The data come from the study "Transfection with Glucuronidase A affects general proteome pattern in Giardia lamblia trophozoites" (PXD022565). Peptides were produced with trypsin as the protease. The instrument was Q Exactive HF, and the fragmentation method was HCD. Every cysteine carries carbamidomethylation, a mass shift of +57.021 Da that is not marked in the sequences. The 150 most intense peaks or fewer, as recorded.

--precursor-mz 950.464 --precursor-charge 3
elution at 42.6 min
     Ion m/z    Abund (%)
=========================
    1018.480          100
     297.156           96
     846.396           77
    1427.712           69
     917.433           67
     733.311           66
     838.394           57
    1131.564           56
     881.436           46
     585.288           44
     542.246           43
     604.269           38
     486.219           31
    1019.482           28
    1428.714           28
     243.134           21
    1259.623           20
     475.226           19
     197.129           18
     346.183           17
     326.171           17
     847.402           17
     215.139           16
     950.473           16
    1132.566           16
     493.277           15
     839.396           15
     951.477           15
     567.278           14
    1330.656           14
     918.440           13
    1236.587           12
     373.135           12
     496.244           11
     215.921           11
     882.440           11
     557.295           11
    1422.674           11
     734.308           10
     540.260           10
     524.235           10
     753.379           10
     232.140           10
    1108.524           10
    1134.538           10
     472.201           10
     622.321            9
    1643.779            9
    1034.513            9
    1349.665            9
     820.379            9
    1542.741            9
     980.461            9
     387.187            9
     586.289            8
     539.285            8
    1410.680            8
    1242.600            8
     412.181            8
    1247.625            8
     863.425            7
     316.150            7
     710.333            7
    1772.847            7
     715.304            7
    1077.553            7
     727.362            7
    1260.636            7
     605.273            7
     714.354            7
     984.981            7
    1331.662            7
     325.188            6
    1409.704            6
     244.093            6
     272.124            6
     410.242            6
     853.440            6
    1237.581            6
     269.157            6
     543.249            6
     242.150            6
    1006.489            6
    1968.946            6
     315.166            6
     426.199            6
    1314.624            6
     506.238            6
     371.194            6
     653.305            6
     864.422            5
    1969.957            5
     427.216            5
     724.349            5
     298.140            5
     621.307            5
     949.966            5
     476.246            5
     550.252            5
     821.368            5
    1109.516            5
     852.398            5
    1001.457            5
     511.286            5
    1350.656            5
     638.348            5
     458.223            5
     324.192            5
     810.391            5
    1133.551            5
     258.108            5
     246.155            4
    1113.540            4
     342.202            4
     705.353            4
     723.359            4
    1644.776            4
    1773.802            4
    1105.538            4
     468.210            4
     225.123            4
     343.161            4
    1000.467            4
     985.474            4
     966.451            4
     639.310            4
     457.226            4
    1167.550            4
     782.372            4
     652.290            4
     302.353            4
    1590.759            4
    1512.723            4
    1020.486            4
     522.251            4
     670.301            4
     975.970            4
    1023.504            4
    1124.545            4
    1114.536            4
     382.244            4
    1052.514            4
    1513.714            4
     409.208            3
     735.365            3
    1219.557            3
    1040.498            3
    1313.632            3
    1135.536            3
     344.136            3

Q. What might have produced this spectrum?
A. ELVDGAPAQPVETDPAQLTALEEENGR (confidence 99%)

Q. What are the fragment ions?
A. 197.129 (int PV); 215.139 (a2); 225.123 (b2-H2O); 232.140 (y2); 242.150 (int QL); 243.134 (b2); 244.093 (int EN); 272.124 (int VDG); 297.156 (int PAQ); 324.192 (b3-H2O); 325.188 (int QPV); 326.171 (int PVE); 342.202 (b3); 343.161 (int VDGA); 346.183 (y3); 373.135 (int EEN); 410.242 (int PAQL); 412.181 (int DPAQ); 427.216 (int PVET); 457.226 (b4); 475.226 (y4); 493.277 (int PAQPV); 496.244 (b5-H2O); 511.286 (int PAQLT); 542.246 (int PVETD); 543.249 (int PVETD iso1); 557.295 (a6); 567.278 (b6-H2O); 585.288 (b6); 586.289 (b6 iso1); 604.269 (y5); 605.273 (y5 iso1); 621.307 (y11-H2O 2+); 622.321 (int PAQPVE); 705.353 (y13-H2O 2+); 714.354 (y13 2+); 715.304 (y6-H2O); 733.311 (y6); 734.308 (y6 iso1); 735.365 (b8-H2O); 753.379 (b8); 846.396 (y7); 847.402 (y7 iso1); 853.440 (a9); 863.425 (b9-H2O); 864.422 (b9-H2O iso1); 881.436 (b9); 882.440 (b9 iso1); 917.433 (y8); 918.440 (y8 iso1); 975.970 (y18-H2O 2+); 984.981 (y18 2+); 1000.467 (y9-H2O); 1001.457 (y9-NH3); 1018.480 (y9); 1019.482 (y9 iso1); 1020.486 (y9 iso2); 1077.553 (b11); 1124.545 (y21-NH3 2+); 1131.564 (y10); 1132.566 (y10 iso1); 1242.600 (y11-NH3); 1259.623 (y11); 1260.636 (y11 iso1); 1313.632 (y12-NH3); 1330.656 (y12); 1331.662 (y12 iso1); 1409.704 (y13-H2O); 1410.680 (y13-NH3); 1422.674 (b14); 1427.712 (y13); 1428.714 (y13 iso1); 1542.741 (y14); 1590.759 (b16); 1643.779 (y15); 1644.776 (y15 iso1); 1968.946 (y18); 1969.957 (y18 iso1)
Apparently also in the isolation window: DSLAYLQQQQAFMEAR, charge 2, m/z 949.96; its peaks: 246.155 (y2); 316.150 (b3); 387.187 (b4); 506.238 (y4); 550.252 (b5); 653.305 (y5); 724.349 (y6); 852.398 (y7); 980.461 (y8); 1108.524 (y9); 1236.587 (y10); 1349.665 (y11); 1512.723 (y12)